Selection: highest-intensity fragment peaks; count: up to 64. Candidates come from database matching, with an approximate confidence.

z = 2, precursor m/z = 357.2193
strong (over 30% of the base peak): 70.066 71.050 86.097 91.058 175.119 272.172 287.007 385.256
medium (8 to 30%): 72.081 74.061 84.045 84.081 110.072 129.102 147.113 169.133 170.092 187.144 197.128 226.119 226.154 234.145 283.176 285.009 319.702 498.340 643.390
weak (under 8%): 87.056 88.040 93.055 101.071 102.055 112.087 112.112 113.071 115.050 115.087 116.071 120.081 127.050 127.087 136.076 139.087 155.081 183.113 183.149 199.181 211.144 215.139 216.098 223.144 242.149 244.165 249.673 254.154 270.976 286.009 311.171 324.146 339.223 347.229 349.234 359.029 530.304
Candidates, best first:
1. GGTIIPR (confidence 0.95)
Modified residues: none
Formula: C31H56N10O9
Precursor error: +1.2 ppm
Matched intensity: 47%
Bonds covered: 5 of 6
Source protein: Neutral alpha-glucosidase AB (GANAB, A0A8C0MBF0)
Position in protein: 828-834
Protein's organism: Canis lupus
Residues whose order the peaks leave open: none
Assigned peaks:
| m/z | ion |
|---|---|
| 70.066 | immonium P |
| 74.061 | immonium T |
| 86.097 | immonium L/I |
| 87.056 | a2 |
| 112.087 | immonium R-17 |
| 115.050 | b2 |
| 175.119 | y1 |
| 183.149 | int IP-28 |
| 187.144 | int TI-28 |
| 197.128 | int TI-18 |
| 211.144 | int IP |
| 215.139 | int TI |
| 216.098 | b3 |
| 249.673 | y4(2+) |
| 272.172 | y2 |
| 311.171 | b4-18 |
| 319.702 | y6-18(2+) |
| 385.256 | y3 |
| 498.340 | y4 |

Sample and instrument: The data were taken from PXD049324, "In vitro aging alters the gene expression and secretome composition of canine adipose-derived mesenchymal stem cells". Sample source (organism): Canis lupus familiaris. Experimental condition: strain: adipose-derived mesenchymal stem cells; material: secretome (conditioned culture medium); health: healthy donor; medium: serum-free DMEM low glucose, 48 h; extract: TCA/deoxycholate protein precipitation, trypsin digest. The protease here was trypsin. The data come from Q Exactive Plus.